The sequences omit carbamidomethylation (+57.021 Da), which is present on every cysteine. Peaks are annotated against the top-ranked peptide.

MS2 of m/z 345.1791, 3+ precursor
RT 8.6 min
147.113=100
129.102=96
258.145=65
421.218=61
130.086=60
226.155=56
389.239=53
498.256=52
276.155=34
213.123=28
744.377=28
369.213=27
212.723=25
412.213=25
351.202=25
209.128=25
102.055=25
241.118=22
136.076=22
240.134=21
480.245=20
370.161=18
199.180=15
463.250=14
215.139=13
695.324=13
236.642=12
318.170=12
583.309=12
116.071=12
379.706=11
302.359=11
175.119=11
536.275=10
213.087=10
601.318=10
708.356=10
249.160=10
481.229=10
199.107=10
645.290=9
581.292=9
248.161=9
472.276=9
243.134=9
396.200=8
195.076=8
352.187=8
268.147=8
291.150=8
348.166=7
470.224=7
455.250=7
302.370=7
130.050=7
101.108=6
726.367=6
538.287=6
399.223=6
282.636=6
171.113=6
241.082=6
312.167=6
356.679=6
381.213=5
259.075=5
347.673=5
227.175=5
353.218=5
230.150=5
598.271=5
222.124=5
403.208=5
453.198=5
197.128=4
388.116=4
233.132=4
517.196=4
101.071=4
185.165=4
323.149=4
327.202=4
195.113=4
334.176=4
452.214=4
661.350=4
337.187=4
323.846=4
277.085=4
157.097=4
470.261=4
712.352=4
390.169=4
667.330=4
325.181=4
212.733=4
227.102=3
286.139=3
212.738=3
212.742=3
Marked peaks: 147.113 y1+ +K, 276.155 y2+ +E, 389.239 y3+ +L, 536.275 y4+ +M(ox), 226.155 b2+ +KP, 369.213 b3+ +E(me), 498.256 b4+ +E, 645.290 b5+ +M(ox), 323.149 b5++, 129.102 y1-H2O+, 130.086 y1-NH3+, 258.145 y2-H2O+, 472.276 y4-CH4SO+, 601.318 y5-CH4SO+, 744.377 y6-CH4SO+, 209.128 b2-NH3+, 351.202 b3-H2O+, 352.187 b3-NH3+, 480.245 b4-H2O+, 481.229 b4-NH3+, 241.118 b4-NH3++, 581.292 b5-CH4SO+, 101.108 a1+, 470.261 a4+, 323.846 precursor-CH4SO+++, 215.139 internal LE-CO, 243.134 internal LE, 259.075 internal EM(ox)-H2O, 277.085 internal EM(ox), 370.161 internal PE(me)E, 390.169 internal EM(ox)L, 517.196 internal PE(me)EM(ox), 102.055 immonium E
Sequence: KPE(me)EM(ox)LEK, probability 85%
Modifications: methylation on E3 and oxidation on M5 | Molecular formula: C44H76N10O16S | Theoretical neutral mass: 1032.5161 Da | Error: -0.7 ppm | Intensity explained: 58% | Backbone bonds with an ion: 6 of 7 | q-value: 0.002 | Order not fixed by the main ion series: K1-P2

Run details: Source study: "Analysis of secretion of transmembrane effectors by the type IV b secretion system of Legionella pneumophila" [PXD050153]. Sample from Legionella pneumophila. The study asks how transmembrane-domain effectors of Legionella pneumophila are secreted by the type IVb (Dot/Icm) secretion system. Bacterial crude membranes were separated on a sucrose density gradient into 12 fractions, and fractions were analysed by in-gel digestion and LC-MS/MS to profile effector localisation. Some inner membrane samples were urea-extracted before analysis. The digest was prepared with trypsin. Instrument: Q Exactive (fragmentation by HCD).